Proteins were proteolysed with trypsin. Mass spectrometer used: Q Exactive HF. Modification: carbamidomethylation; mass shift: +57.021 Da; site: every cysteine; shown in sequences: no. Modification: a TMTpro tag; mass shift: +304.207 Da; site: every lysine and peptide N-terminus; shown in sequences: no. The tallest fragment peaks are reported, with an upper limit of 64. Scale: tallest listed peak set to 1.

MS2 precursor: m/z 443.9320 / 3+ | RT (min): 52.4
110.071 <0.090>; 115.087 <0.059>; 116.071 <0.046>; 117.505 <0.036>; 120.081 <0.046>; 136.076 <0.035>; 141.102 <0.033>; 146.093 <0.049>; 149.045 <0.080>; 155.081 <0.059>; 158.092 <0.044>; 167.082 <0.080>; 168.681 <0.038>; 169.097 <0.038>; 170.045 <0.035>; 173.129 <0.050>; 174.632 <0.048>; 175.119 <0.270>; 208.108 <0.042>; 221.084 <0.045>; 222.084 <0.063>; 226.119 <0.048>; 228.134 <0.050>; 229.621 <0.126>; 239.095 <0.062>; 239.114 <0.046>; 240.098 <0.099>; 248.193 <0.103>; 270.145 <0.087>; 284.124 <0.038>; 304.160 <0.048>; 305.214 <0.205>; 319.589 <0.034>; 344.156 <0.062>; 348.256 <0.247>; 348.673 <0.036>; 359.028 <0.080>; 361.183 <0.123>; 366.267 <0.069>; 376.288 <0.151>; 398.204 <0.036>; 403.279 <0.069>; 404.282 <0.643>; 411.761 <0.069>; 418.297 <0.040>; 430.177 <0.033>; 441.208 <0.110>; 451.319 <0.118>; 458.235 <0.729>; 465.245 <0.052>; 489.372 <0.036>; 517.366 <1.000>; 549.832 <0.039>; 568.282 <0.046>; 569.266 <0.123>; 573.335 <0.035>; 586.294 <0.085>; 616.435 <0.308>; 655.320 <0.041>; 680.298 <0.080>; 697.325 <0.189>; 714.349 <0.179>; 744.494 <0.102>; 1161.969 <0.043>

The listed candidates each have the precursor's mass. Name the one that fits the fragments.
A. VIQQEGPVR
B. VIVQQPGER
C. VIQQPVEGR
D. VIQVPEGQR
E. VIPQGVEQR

Answer: B
Matched b and y ions by option: 3 for A, 11 for B, 4 for C, 5 for D and 3 for E.

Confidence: near certain
Assignments:
- 175.119: y1
- 304.160: y2
- 361.183: y3
- 458.235: y4
- 229.621: y4(2+)
- 586.294: y5
- 714.349: y6
- 404.282: b1
- 517.366: b2
- 616.435: b3
- 744.494: b4
- 158.092: y1-NH3
- 344.156: y3-NH3
- 441.208: y4-NH3
- 568.282: y5-H2O
- 569.266: y5-NH3
- 697.325: y6-NH3
- 348.673: y6-H2O(2+)
- 398.204: y7-H2O(2+)
- 376.288: a1
- 489.372: a2
- 155.081: internal-PG
- 226.119: internal-QP
- 228.134: internal-VQ
- 284.124: internal-PGE
- 305.214: whole tag